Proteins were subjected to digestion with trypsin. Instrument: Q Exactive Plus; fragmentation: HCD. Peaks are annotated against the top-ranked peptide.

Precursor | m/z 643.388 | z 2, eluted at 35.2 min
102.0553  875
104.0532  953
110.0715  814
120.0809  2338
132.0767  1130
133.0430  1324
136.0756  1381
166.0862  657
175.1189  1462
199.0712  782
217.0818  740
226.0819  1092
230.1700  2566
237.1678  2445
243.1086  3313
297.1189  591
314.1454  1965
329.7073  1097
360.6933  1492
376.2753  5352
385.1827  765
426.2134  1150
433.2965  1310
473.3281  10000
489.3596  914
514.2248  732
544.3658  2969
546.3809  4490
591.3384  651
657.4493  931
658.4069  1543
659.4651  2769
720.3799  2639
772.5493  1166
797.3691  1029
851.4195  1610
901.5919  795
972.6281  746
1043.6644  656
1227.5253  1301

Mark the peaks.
{"y1": 376.2753, "y2": 489.3596, "y3": 546.3809, "y4": 659.4651, "y5": 772.5493, "y6": 901.5919, "y7": 972.6281, "y8": 1043.6644, "b2": 243.1086, "b3": 314.1454, "b4": 385.1827, "b5": 514.2248, "b2-17": 226.0819, "b3-17": 297.1189, "imm E": 102.0553, "whole tag": 230.1700}

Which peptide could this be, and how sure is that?
NQAAEILGIK(+229.16)
Conf.: 0.99
Close rivals: none